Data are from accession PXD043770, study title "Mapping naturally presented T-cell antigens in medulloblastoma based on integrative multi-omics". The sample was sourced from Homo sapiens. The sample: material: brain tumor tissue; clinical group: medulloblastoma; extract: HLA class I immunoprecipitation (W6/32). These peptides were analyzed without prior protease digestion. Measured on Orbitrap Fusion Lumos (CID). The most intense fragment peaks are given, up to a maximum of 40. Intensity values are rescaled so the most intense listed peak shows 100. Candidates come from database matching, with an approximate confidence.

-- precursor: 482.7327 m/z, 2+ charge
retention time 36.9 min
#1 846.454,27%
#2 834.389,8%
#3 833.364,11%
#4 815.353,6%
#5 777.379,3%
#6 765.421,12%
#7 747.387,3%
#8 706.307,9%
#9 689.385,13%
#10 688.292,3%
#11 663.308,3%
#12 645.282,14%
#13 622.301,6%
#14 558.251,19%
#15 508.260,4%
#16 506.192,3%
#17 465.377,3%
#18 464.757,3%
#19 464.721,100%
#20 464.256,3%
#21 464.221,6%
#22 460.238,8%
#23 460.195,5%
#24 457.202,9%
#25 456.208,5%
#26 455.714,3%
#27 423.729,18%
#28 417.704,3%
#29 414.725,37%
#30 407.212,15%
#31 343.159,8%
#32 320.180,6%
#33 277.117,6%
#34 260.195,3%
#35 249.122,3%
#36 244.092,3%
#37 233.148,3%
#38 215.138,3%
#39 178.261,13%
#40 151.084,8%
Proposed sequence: NEVNTSSTI, probability 99%
Modifications: none; Chemical formula: C38H65N11O18; Calculated mass: 963.4509 Da; Neutral mass: 963.451 Da; Stretches of unproven order: N1-E2
Peak assignments:
215.138: y2-H2O
233.148: y2
244.092: b2
320.180: y3
343.159: b3
407.212: y4
457.202: b4
508.260: y5
558.251: b5
622.301: y6
645.282: b6
815.353: b8-H2O
833.364: b8